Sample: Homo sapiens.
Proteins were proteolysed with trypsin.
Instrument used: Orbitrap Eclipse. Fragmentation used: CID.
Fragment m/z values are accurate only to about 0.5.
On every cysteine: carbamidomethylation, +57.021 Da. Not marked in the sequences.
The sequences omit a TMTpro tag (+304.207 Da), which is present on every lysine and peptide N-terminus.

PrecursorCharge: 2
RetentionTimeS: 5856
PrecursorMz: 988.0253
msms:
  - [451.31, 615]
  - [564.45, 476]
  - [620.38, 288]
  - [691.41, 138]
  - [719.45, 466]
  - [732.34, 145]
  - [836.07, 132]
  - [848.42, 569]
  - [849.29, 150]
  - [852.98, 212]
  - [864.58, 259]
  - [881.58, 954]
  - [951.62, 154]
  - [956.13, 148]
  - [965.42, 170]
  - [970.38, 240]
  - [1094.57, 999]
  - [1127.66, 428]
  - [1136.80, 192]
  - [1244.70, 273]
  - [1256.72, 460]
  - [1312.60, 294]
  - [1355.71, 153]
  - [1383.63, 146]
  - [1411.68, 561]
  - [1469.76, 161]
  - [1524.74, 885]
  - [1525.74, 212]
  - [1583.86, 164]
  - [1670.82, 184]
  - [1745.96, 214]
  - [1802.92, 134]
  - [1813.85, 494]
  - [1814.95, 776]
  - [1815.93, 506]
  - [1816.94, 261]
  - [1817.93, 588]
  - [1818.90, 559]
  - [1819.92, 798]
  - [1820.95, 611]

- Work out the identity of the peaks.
  y1	451.31
y2	564.45
y4	881.58
y6	1127.66
y7	1256.72
y8	1355.71
y9	1469.76
y10	1583.86
b3	620.38
b4	719.45
b5	848.42
b7	1094.57
b8	1312.60
b9	1411.68
b10	1524.74
y4-NH3	864.58
a4	691.41
a6	951.62
a9	1383.63
b5 13C	849.29
b10 13C	1525.74

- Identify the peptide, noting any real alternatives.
  SNNVEMDW[+31.9898]VLK
ID confidence: 0.90